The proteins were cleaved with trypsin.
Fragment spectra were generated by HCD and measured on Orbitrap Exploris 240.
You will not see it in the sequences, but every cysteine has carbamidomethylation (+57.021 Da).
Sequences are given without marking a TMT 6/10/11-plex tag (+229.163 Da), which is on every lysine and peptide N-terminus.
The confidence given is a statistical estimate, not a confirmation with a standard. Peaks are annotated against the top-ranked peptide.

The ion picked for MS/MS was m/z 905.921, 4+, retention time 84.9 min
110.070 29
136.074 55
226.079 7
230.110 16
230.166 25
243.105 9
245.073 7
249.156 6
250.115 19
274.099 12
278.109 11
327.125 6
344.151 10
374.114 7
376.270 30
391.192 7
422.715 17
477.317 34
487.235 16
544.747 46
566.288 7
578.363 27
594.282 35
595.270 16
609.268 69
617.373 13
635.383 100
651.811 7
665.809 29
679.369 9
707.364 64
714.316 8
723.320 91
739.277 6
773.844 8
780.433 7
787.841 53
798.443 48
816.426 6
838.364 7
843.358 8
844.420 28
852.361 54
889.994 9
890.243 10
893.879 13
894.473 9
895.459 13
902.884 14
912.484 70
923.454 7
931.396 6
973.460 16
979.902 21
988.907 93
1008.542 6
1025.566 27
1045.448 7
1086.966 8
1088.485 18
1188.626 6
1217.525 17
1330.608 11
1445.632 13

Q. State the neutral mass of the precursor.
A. 3619.655 Da [(m/z − 1.00728) × 4].

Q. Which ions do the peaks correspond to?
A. y1 376.270 | y2 477.317 | y3 578.363 | y4 635.383 | y5 798.443 | y6 912.484 | y7 1025.566 | y8 1188.626 | b3 594.282 | b4 707.364 | b5 844.420 | b5++ 422.715 | b6 973.460 | b6++ 487.235 | b7 1088.485 | b7++ 544.747 | b8 1217.525 | b8++ 609.268 | b9 1330.608 | b9++ 665.809 | b10 1445.632 | b10++ 723.320 | b11++ 787.841 | b12++ 852.361 | b13++ 902.884 | b14++ 931.396 | b15++ 988.907 | b16++ 1045.448 | y4-H2O 617.373 | y5-H2O 780.433 | y6-H2O 894.473 | y6-NH3 895.459 | y7-NH3 1008.542 | b10-H2O++ 714.316 | b12-H2O++ 843.358 | b13-H2O++ 893.879 | b15-H2O++ 979.902 | b17-H2O++ 1086.966 | a3 566.288 | a4 679.369 | a5 816.426 | internal TQ 230.110 | internal QN 243.105 | internal ED 245.073 | internal NY-CO 250.115 | internal TGD 274.099 | internal NY 278.109 | internal TQN 344.151 | internal EDE 374.114 | internal NYI 391.192 | immonium H 110.070 | immonium Y 136.074 | tag ion 230.166

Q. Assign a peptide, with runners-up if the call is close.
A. CGFIHEDELDEETGDITQNYINYGTTK (prob. 0.99)

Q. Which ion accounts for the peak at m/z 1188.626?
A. You are looking at y8 at m/z 1188.626, which corresponds to the last 8 residues (YINYGTTK), charge 1+.